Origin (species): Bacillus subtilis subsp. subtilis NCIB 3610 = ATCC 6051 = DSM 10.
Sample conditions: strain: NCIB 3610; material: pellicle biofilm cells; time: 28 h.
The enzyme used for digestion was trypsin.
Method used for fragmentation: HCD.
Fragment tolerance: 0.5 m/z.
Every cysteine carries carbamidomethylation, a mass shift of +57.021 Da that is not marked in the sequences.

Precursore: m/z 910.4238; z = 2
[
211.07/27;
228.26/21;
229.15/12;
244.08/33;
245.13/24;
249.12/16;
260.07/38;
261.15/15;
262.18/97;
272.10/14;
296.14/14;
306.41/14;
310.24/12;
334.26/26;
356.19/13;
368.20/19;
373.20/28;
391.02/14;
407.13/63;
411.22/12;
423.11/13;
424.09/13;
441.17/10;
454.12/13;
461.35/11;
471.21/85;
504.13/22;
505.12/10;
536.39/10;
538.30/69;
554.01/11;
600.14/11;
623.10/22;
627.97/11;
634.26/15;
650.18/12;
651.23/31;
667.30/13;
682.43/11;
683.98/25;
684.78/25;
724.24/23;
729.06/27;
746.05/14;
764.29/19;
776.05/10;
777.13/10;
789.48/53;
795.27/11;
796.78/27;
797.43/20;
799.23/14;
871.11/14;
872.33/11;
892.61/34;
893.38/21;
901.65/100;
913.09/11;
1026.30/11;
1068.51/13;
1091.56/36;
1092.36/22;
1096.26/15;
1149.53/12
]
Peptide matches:
1) ARKDEEGYFWFESR: almost certain, 99%
Molecular formula: C83H114N22O25
Calculated monoisotopic mass: 1818.8325 Da
Intensity explained: 38%
Cleavages seen: 9 of 13
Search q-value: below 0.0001
From protein: Uncharacterized acyl--CoA ligase YtcI (ytcI, C0SPB0)
Protein's organism: Bacillus subtilis
Observed mass: 1818.833 Da
Residues whose order the peaks leave open: A1-R2, G7-F9, S13-R14
Peak assignments:
b_2-NH3 211.07
b_2 228.26
y_2 262.18
b_3 356.19
y_3-H2O 373.20
y_3 391.02
b_4-NH3 454.12
b_4 471.21
y_4 538.30
b_5 600.14
y_5 724.24
precursor-H2O++ 901.65
y_8 1091.56
y_8 isotope 1092.36